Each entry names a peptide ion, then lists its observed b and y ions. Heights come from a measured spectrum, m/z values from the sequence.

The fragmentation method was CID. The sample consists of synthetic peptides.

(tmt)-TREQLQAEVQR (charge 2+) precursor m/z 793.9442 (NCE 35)
(1412.770,57) b10
(1284.711,23) b9
(1256.671,9) y10
(1185.642,87) b8
(1100.569,39) y9
(1056.600,15) b7
(985.563,21) b6
(971.527,36) y8
(857.504,15) b5
(843.468,14) y7
(744.420,15) b4
(730.384,22) y6
(706.888,100) b10++
(642.859,47) b9++
(628.839,16) y10++
(616.362,19) b3
(602.326,14) y5
(593.325,86) b8++
(531.289,8) y4
(528.804,16) b7++
(493.285,15) b6++
(487.319,20) b2
(429.256,3) b5++
(402.246,56) y3
(331.218,4) b1
(303.178,6) y2

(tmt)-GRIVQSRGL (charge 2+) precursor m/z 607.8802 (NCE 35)
(870.536,4) b6
(783.504,6) b5
(772.468,22) y7
(659.383,10) y6
(655.445,4) b4
(560.315,6) y5
(556.377,4) b3
(542.333,100) b8++
(513.822,53) b7++
(464.788,4) y8++
(443.293,10) b2
(435.772,4) b6++
(432.257,4) y4
(392.256,4) b5++
(345.224,2) y3
(328.226,6) b4++
(287.192,2) b1

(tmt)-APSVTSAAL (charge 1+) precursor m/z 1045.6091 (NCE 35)
(914.514,100) b8
(843.477,83) b7
(772.440,41) b6
(745.409,27) y8
(685.408,29) b5
(584.361,27) b4
(485.292,11) b3
(462.256,1) y5
(398.260,1) b2
(301.207,6) b1

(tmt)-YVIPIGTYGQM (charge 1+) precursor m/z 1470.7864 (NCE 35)
(1321.735,64) b10
(1193.677,17) b9
(1136.655,32) b8
(1078.560,2) y10
(979.492,24) y9
(973.592,22) b7
(872.544,15) b6
(866.408,100) y8
(815.523,39) b5
(769.355,1) y7
(702.439,7) b4
(656.271,5) y6
(605.386,95) b3
(599.249,1) y5
(498.202,1) y4
(492.302,37) b2

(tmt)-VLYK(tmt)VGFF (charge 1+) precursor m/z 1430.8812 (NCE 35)
(1265.802,65) b7
(1118.734,34) b6
(1102.650,29) y7
(1061.712,86) b5
(989.566,16) y6
(962.644,100) b4
(826.502,13) y5
(605.386,8) b3
(442.323,3) b2

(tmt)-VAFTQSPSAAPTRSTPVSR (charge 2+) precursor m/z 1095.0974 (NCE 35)
(1928.044,5) b17
(1731.923,8) b15
(1543.843,18) b13
(1413.745,5) y14
(1326.712,32) y13
(1286.694,8) b11
(1189.641,61) b10
(1118.604,37) b9
(1071.591,89) y10
(1047.567,68) b8
(1008.042,47) b18++
(1000.553,34) y9
(964.526,50) b17++
(930.982,18) y18++
(914.991,29) b16++
(903.501,26) y8
(895.463,32) y17++
(866.465,45) b15++
(863.482,74) b6
(776.450,100) b5
(772.425,8) b13++
(771.405,24) y15++
(707.376,8) y14++
(663.860,8) y13++
(648.392,39) b4
(646.352,24) y6
(559.320,5) y5
(547.344,45) b3
(536.299,8) y10++
(458.272,21) y4
(400.276,47) b2
(329.239,18) b1

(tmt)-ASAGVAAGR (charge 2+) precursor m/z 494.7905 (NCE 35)
(814.462,55) b8
(757.441,75) b7
(688.374,96) y8
(686.403,100) b6
(615.366,92) b5
(601.342,29) y7
(530.305,30) y6
(516.298,37) b4
(473.283,14) y5
(459.276,35) b3
(388.239,24) b2
(374.215,12) y4
(344.690,2) y8++
(303.178,7) y3
(301.207,42) b1
(232.140,3) y2
(175.119,26) y1

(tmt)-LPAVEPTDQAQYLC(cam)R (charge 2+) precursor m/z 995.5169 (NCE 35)
(1815.915,3) b14
(1655.884,1) b13
(1647.780,100) y14
(1550.727,3) y13
(1542.800,2) b12
(1479.690,7) y12
(1380.621,24) y11
(1379.737,4) b11
(1251.579,63) y10
(1180.641,2) b9
(1154.526,3) y9
(1053.478,19) y8
(1052.583,32) b8
(938.451,53) y7
(937.556,4) b7
(836.508,1) b6
(824.393,29) y14++
(810.393,5) y6
(775.867,1) y13++
(740.348,12) y12++
(739.356,43) y5
(626.293,5) y10++
(611.297,10) y4
(610.413,16) b4
(577.767,1) y9++
(511.344,11) b3
(448.234,2) y3
(440.307,2) b2
(343.254,34) b1
(335.150,1) y2

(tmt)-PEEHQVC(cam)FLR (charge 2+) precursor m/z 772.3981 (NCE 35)
(1369.677,38) b9
(1256.593,12) b8
(1217.573,11) y9
(1109.525,9) b7
(1088.531,64) y8
(959.488,100) y7
(949.494,39) b6
(850.426,44) b5
(822.429,36) y6
(722.367,44) b4
(694.370,54) y5
(685.342,20) b9++
(628.800,22) b8++
(609.290,2) y9++
(595.302,21) y4
(585.308,68) b3
(555.266,46) b7++
(544.769,3) y8++
(480.248,2) y7++
(475.251,32) b6++
(456.266,51) b2
(435.271,8) y3
(425.716,38) b5++
(411.718,2) y6++
(347.689,1) y5++
(288.203,4) y2

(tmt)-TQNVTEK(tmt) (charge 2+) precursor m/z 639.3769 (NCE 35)
(947.536,34) y6
(902.478,46) b6
(819.477,33) y5
(773.435,18) b5
(705.434,27) y4
(672.388,41) b4
(606.366,100) y3
(573.319,45) b3
(505.318,23) y2
(474.272,1) y6++
(459.276,24) b2
(410.242,2) y5++
(376.276,51) y1
(331.218,23) b1

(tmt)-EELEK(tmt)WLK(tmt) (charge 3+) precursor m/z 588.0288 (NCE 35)
(1161.740,1) y5
(1032.697,3) y4
(730.382,43) b4
(702.437,58) y7++
(693.905,34) b7++
(675.439,2) y3
(637.915,53) y6++
(637.363,6) b6++
(601.339,10) b3
(581.373,18) y5++
(544.324,4) b5++
(516.852,100) y4++
(489.360,18) y2
(488.255,25) b2
(376.276,41) y1
(359.213,17) b1
(188.642,2) y1++